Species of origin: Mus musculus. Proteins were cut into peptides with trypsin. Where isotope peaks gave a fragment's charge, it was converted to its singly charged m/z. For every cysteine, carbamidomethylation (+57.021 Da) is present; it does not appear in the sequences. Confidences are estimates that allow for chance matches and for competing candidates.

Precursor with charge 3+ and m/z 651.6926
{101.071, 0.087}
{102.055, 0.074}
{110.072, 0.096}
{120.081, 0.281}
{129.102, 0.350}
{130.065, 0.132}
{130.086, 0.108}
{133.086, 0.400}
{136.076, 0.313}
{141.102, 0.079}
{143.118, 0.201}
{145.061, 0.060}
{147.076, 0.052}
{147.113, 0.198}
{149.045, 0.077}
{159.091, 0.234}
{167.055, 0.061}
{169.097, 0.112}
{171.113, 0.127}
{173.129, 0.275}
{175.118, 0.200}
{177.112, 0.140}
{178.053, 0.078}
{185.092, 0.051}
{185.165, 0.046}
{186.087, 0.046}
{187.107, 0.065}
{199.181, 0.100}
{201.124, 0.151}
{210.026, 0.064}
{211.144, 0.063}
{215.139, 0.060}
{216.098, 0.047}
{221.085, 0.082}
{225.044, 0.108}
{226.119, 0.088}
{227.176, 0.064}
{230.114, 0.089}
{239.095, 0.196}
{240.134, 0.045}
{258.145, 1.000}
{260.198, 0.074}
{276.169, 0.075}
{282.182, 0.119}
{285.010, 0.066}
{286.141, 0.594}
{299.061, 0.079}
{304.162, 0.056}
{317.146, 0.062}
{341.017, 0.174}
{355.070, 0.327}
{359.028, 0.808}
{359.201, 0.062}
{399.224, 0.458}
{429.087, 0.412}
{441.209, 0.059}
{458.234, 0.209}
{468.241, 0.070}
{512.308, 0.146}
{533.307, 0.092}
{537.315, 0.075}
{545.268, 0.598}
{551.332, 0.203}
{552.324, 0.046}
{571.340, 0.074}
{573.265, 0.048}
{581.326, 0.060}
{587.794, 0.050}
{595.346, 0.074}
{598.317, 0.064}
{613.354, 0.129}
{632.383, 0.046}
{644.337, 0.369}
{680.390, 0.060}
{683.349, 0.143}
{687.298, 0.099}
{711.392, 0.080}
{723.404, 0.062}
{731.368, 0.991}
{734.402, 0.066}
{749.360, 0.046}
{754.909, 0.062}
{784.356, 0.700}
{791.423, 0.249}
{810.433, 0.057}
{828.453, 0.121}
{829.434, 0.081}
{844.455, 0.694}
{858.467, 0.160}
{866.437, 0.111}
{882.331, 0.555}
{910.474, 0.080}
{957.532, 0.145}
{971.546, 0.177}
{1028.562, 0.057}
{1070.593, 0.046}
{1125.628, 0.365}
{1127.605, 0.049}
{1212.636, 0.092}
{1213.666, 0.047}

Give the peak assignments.
175.12 y1
304.16 y2
458.23 y4
545.27 y5
644.34 y6
731.37 y7
844.46 y8
957.53 y9
1028.56 y10
1125.63 y11
286.14 b3
399.22 b4
512.31 b5
613.35 b6
828.45 b8
441.21 y4-NH3
598.32 y12-NH3++
595.35 b6-H2O
723.40 b7-H2O
810.43 b8-H2O
145.06 a2
258.15 a3
282.18 internal-PAI
317.15 internal-TQS
101.07 Imm-Q
102.06 Imm-E

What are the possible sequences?
1. GDILLTQSPAILSVSPGER | high